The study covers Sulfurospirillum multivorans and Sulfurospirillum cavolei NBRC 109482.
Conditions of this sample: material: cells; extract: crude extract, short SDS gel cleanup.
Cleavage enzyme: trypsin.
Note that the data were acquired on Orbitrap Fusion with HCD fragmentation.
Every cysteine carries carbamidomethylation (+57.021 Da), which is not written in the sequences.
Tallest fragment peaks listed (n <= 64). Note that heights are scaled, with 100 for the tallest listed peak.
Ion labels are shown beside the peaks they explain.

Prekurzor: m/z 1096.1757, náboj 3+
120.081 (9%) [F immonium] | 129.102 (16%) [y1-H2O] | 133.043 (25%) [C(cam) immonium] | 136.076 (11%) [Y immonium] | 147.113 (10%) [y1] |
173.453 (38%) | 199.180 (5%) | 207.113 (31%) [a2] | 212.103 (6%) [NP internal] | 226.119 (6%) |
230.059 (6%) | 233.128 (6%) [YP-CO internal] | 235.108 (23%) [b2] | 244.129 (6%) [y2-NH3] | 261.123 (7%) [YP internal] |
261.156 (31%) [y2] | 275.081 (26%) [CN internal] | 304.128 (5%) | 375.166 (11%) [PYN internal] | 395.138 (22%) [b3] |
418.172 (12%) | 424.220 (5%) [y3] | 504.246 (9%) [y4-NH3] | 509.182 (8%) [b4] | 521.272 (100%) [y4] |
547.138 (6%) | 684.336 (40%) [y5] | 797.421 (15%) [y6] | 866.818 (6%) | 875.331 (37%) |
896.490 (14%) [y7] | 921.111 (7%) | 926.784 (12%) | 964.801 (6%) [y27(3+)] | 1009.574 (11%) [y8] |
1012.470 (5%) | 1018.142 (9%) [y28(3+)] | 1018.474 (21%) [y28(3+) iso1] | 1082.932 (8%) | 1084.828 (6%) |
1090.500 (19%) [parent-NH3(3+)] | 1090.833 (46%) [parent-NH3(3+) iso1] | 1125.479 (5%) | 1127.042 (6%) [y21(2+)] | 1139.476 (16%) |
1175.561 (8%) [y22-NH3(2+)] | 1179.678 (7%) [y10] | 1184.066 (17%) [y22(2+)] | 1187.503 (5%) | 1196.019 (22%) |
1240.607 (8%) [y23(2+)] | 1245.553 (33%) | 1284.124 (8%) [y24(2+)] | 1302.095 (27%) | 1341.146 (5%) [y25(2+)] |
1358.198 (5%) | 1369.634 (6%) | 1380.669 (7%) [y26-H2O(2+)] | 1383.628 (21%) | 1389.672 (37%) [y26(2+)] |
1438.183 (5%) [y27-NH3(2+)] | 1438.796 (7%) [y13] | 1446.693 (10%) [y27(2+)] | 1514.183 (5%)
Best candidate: SFCNPNSINSSSLMGDVTGTGLIVIYPYNK with a calcium ion in place of two protons (+37.947 Da) (unlocalised)
Estimated confidence: probable, 90%
Other candidates: n/a
Protein match: Porin (SMUL_3013, A0AA86DZD5)
Neutral mass: 3285.505 Da